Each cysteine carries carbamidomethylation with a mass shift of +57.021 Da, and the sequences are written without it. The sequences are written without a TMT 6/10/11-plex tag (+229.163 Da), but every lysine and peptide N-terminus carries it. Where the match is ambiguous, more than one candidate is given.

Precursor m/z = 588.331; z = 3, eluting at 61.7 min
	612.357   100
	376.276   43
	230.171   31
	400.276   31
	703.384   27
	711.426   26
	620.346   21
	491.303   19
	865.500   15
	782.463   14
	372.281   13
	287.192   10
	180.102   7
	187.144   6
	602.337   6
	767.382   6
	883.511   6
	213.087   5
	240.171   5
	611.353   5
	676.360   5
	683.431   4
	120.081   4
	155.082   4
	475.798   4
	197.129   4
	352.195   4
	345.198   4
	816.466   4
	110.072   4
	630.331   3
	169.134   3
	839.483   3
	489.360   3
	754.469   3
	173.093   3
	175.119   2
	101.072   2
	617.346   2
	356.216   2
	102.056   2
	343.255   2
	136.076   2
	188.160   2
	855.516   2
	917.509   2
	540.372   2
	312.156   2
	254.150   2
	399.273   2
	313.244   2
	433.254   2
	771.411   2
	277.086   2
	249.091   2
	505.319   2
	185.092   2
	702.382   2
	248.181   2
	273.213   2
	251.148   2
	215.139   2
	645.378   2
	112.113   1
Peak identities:
imm(E)	102.056
int(AT-H2O)	155.082
int(AT)	173.093
int(PD-CO)	185.092
int(TI-CO)	187.144
int(TI-H2O)	197.129
int(PD)	213.087
int(TI)	215.139
intact tag	230.171
int(M[Oxidation]E-CO)	249.091
int(M[Oxidation]E)	277.086
b1	287.192
int(PDV)	312.156
a2	372.281
y1	376.276
b2	400.276
y2	491.303
y3-H2O	602.337
b4	612.357
y3	620.346
a5	683.431
y4-CH4SO	703.384
b5	711.426
a6	754.469
y4	767.382
b6	782.463
y5-CH4SO	816.466
a7	855.516
b7-H2O	865.500
b7	883.511
Possible peptides:
  GLPDVATIM[Oxidation]EDK: secure, 99%
PTMs: oxidation on M9; Theoretical neutral mass: 1761.9588 Da; Bond coverage: 10 of 11; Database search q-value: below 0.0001; From protein: Myomesin-3 (Myom3, A2ABU4); Residues: 1341-1352; Protein's organism: Mus musculus; Observed mass: 1761.971 Da

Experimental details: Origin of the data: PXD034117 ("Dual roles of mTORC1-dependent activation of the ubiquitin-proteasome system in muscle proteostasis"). The analysed material came from Mus musculus. The sample: material: skeletal muscle. The proteins were cleaved with trypsin. Acquired on Q Exactive HF.